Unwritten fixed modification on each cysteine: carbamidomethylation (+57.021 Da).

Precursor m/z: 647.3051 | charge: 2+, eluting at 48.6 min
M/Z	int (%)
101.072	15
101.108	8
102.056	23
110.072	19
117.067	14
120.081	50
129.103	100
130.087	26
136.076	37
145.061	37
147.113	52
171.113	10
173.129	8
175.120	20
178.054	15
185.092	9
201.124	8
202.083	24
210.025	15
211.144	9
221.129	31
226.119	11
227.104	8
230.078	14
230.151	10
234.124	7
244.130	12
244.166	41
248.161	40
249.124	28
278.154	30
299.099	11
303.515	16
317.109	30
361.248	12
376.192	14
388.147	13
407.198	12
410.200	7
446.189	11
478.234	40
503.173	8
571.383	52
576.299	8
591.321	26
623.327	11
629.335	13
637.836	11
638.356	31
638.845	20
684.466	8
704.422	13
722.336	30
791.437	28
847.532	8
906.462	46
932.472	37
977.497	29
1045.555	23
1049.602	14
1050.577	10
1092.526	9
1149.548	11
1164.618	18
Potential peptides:
* SGGDADGLIAE[Methyl]M[Oxidation]K, 85%
Modifications: methylation on E11 and oxidation on M12
Monoisotopic mass: 1292.5918 Da
Explained intensity: 34%
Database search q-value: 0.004
Source protein: Serine--tRNA ligase (serS, A0ABT6TR63)
Peaks accounted for: 101.11 imm K | 117.07 a2 | 129.10 y1-H2O | 130.09 y1-NH3 | 145.06 b2 | 147.11 y1 | 202.08 b3 | 230.08 int GGD | 230.15 y2-CH4SO | 299.10 b4-H2O | 317.11 b4 | 388.15 b5 | 503.17 b6 | 791.44 y7 | 906.46 y8 | 977.50 y9 | 1092.53 y10 | 1149.55 y11

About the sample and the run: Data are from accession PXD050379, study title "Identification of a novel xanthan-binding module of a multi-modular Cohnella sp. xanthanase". Species of origin: Cohnella sp. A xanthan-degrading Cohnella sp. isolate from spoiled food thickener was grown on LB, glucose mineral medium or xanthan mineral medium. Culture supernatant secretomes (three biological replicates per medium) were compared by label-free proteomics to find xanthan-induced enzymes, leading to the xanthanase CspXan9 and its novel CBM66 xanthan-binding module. Recorded for this sample: strain: 56 VKM B-36720; genome: JAZDQE000000000; material: culture supernatant (secretome); extract: in-gel tryptic digest. The proteins had been digested by trypsin. The spectra come from Q Exactive HF, and fragmentation was by HCD.